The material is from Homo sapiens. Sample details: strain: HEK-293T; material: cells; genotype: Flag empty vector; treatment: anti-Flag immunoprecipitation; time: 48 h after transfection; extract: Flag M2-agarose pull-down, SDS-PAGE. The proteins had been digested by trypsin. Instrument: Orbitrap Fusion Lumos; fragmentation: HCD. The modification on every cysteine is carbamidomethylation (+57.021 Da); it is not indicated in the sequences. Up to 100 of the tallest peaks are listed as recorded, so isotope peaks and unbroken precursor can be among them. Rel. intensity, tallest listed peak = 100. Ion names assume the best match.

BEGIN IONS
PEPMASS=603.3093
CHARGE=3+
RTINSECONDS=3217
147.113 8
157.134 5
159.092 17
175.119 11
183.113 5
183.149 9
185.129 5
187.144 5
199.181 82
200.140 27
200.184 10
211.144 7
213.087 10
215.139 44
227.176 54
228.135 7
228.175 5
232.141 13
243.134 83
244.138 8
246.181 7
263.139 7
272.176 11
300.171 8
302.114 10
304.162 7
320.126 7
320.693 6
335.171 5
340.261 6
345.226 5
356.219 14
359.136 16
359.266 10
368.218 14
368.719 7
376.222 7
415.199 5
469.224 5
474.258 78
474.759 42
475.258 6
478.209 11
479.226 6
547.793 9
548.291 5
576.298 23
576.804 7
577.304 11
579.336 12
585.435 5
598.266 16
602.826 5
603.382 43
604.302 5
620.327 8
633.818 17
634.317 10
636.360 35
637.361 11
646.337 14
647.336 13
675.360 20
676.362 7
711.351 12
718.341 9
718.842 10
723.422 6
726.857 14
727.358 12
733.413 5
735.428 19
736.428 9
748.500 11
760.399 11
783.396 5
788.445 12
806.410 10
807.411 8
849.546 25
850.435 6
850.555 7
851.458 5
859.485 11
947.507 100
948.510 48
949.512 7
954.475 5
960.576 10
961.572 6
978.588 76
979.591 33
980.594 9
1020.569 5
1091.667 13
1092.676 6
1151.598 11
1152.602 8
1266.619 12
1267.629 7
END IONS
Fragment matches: 159.092 is imm W, 175.119 is y1, 213.087 is internal-PD, 215.139 is a2, 232.141 is y2, 243.134 is b2, 244.138 is b2+i, 272.176 is internal-IW-CO, 300.171 is internal-IW, 302.114 is internal-WD, 320.126 is internal-DGF, 345.226 is y3, 356.219 is b3, 359.136 is internal-WDG, 368.218 is y7^2, 368.719 is y7^2+i, 415.199 is internal-IWD, 474.258 is y9^2, 474.759 is y9^2+i, 475.258 is y9^2+2i, 547.793 is y10^2, 548.291 is y10^2+i, 576.298 is y11^2, 576.804 is y11^2+i, 579.336 is y5, 633.818 is y12^2, 634.317 is y12^2+i, 636.360 is y6, 637.361 is y6+i, 718.341 is y13-NH3^2, 718.842 is y13-NH3^2+i, 726.857 is y13^2, 727.358 is y13^2+i, 735.428 is y7, 736.428 is y7+i, 783.396 is y14^2, 947.507 is y9, 948.510 is y9+i, 949.512 is y9+2i, 1151.598 is y11, 1152.602 is y11+i, 1266.619 is y12, 1267.629 is y12+i
Best match: LEIWDGFPDVGPHIGR
ID confidence: 99%
Alternatives: none in contention
PTMs: none
Precursor mass error: +0.4 ppm
Bond coverage: 12 of 15
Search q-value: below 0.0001
Source protein: Neuropilin-1 (NRP1, O14786)
Position in protein: 211-226
Species: Homo sapiens